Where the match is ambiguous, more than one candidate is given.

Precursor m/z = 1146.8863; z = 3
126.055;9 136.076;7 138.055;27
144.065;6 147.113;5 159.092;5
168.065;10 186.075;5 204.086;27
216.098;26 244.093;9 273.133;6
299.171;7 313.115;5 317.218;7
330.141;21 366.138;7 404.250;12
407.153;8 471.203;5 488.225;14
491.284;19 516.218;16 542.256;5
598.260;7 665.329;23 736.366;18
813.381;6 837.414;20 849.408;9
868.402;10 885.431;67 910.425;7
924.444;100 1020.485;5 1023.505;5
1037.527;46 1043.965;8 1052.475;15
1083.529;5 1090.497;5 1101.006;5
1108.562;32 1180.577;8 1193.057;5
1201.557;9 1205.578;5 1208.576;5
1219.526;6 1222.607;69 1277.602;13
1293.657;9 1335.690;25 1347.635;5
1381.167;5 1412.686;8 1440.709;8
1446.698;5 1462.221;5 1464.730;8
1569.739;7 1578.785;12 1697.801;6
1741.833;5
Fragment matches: y1 147.113, y3 317.218, y4 404.250, y5 491.284, y6 665.329, y7 736.366, y8 837.414, y9 924.444, y10 1037.527, y11 1108.562, y12 1222.607, y13 1335.690, y14 1464.730, y15 1578.785, y16 1741.833, y23++ 1277.602, y25++ 1412.686, y26++ 1462.221, b2 216.098, b3 330.141, b4 516.218, b7 885.431, b10 1180.577, b11 1293.657, b12 1440.709, b13 1569.739, b14 1697.801, b14++ 849.408, b17++ 1052.475, b20++ 1201.557, y12-NH3 1205.578, b3-NH3 313.115, b5-NH3 598.260, b7-NH3 868.402, b17-NH3++ 1043.965, b20-NH3++ 1193.057, a4 488.225, internal NE 244.093, internal INA 299.171, internal YNE 407.153, Y immonium 136.076, W immonium 159.092
What it could be: {"TNNWVNRPPTLM[Oxidation]EQYNEINAISTAC[Propionamide]SSGLK": "90%"}
PTMs: oxidation on M12 and propionamide on C25 | Formula: C146H232N42O50S2 | Calculated monoisotopic mass: 3437.6344 Da | Error: +0.8 ppm | Intensity explained: 81% | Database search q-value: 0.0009 | Protein's organism: Mus musculus | Residues the ladder does not order: T1-N2, N6-R7, P8-T10, G28-L29

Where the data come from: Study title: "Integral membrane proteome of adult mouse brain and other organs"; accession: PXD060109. Material from Mus musculus was analysed. Sample conditions: genotype: wild type; material: intestine; extract: integral membrane fraction (carbonate-extracted); time: adult. enzyme=trypsin.